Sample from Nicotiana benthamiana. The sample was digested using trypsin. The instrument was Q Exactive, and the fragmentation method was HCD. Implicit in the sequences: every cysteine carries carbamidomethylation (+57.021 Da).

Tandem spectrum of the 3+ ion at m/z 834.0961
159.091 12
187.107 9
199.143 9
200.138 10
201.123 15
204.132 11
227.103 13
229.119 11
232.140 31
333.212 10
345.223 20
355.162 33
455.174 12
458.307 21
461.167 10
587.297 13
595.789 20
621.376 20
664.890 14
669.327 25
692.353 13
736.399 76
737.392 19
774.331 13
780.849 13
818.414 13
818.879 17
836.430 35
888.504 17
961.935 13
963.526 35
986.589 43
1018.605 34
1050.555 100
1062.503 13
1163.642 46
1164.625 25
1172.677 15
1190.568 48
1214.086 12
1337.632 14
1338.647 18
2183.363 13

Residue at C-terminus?
Arginine (R)

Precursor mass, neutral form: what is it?
Mass (neutral) 2499.266 Da, computed as (m/z − 1.00728) × 3.

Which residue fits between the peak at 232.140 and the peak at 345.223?
Between the peaks lies a gap of 113.083, matching leucine or isoleucine (L/I), for which the residue mass is 113.084.

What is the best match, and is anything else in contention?
* KSITDFGSPEQFLSQVDYLLGR (confidence 99%)

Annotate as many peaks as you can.
- 1050.555: y9
- 736.399: y6
- 1190.568: b11
- 1163.642: y10
- 963.526: y8
- 355.162: int. PEQ
- 232.140: y2
- 669.327: b12++
- 458.307: y4
- 345.223: y3
- 621.376: y5
- 595.789: b11++
- 201.123: int. SI
- 1337.632: b12
- 692.353: b6
- 1062.503: b10
- 818.414: b8-H2O
- 227.103: int. PE

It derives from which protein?
Oxygen-evolving enhancer protein 2-2, chloroplastic (PSBP2, P18212, Nicotiana tabacum), residues 148 to 169 (not unique: other genes encoding it, 6).

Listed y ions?
y2, y3, y4, y5, y6, y8, y9 and y10.

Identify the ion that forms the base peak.
What appears at m/z 1050.555 is y9, namely the last 9 residues (SQVDYLLGR), charge 1+.